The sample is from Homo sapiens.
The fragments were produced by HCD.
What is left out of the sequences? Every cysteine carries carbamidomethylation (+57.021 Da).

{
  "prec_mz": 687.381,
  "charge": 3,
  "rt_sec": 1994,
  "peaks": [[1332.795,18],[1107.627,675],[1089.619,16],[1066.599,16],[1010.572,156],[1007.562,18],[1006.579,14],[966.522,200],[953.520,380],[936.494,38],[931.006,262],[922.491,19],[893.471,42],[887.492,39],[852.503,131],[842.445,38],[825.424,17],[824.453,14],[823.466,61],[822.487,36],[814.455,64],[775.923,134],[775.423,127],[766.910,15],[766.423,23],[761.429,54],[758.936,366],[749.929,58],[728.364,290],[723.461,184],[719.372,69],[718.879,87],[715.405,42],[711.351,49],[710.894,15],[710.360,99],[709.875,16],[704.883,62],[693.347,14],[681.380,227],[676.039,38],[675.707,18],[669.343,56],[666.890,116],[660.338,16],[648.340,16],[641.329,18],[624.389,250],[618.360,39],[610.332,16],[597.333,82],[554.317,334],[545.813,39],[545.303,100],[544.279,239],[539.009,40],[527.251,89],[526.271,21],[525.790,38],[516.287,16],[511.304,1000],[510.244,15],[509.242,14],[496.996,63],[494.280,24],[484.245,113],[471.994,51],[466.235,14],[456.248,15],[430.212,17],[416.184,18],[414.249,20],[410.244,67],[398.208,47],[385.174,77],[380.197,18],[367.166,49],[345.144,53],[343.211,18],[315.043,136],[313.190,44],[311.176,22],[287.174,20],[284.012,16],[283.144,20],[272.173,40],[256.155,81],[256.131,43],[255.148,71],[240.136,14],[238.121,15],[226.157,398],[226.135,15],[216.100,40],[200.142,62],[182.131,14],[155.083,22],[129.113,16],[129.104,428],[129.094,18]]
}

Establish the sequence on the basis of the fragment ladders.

Precursor neutral mass is 2059.121 Da (m/z 687.381, charge state 3+).

y series, C-terminal end first, starting from the mass of water plus a proton (19.018):
y2 272.173: +253.155 = a mass that would fit P + R
y3 343.211: +71.038 = A
y4 414.249: +71.038 = A
y5 511.304: +97.055 = P
y6 624.389: +113.085 = L/I
y7 723.461: +99.072 = V
y8 852.503: +129.042 = E
y10 1010.572: +158.069 = a mass that would fit A + S, or G + T
y11 1107.627: +97.055 = P
Between the last y ion and the whole peptide (MH+): 952.50 = a stretch that the mass alone does not identify

For the b series, read from the N-terminus and start from a proton (1.007):
b2 200.142: +199.135 = a mass that would fit A + K
b3 287.174: +87.032 = S
b5 544.279: +257.105 = a mass that would fit A + W, or E + Q
b6 641.329: +97.050 = P
b7 728.364: +87.035 = S
b8 825.424: +97.060 = P
b9 953.520: +128.096 = K

Combined: [199.135]S[257.105]PSPKP[158.069]EVLPAA[253.155]. These steps give only the mass of each gap. L = Leu or Ile.

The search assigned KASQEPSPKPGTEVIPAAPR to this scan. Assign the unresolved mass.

199.135: KA, 199.132 by calculation
257.105: QE, 257.101 by calculation
158.069: GT, 158.069 by calculation
253.155: PR, 253.154 by calculation
Its calculated mass is 2059.106 Da, and the precursor gives 2059.121.

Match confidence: firm
Peak assignments:
m/z 129.113: Imm-R
m/z 155.083: int PG
m/z 182.131: b2-H2O
m/z 200.142: b2
m/z 216.100: int SQ
m/z 226.157: int PK
m/z 238.121: int PGT-H2O
m/z 240.136: int PAA
m/z 255.148: y2-NH3
m/z 256.131: int PGT
m/z 256.155: y5^2
m/z 272.173: y2
m/z 287.174: b3
m/z 313.190: int SPK
m/z 343.211: y3
m/z 345.144: int SQE
m/z 385.174: int PGTE
m/z 398.208: b4-NH3
m/z 410.244: int PSPK
m/z 414.249: y4
m/z 416.184: int ASQE
m/z 484.245: int PGTEV
m/z 494.280: y5-NH3
m/z 511.304: y5
m/z 525.790: b10^2
m/z 526.271: b5-H2O
m/z 527.251: b5-NH3
m/z 544.279: b5
m/z 554.317: y11^2
m/z 597.333: int PGTEVI
m/z 618.360: y12^2
m/z 624.389: y6
m/z 641.329: b6
m/z 660.338: b13-H2O^2
m/z 666.890: y13^2
m/z 669.343: b13^2
m/z 681.380: parent-H2O^3
m/z 709.875: b14-H2O^2
m/z 710.360: b7-H2O
m/z 718.879: b14^2
m/z 723.461: y7
m/z 728.364: b7
m/z 749.929: y15-H2O^2
m/z 758.936: y15^2
m/z 766.423: b15-H2O^2
m/z 766.910: b15-NH3^2
m/z 775.423: b15^2
m/z 775.923: b15^2 M+1
m/z 814.455: y16-H2O^2
m/z 823.466: y16^2
m/z 825.424: b8
m/z 852.503: y8
m/z 887.492: y17^2
m/z 922.491: y18-NH3^2
m/z 931.006: y18^2
m/z 936.494: b9-NH3
m/z 953.520: b9
m/z 966.522: y19^2
m/z 1010.572: y10
m/z 1089.619: y11-H2O
m/z 1107.627: y11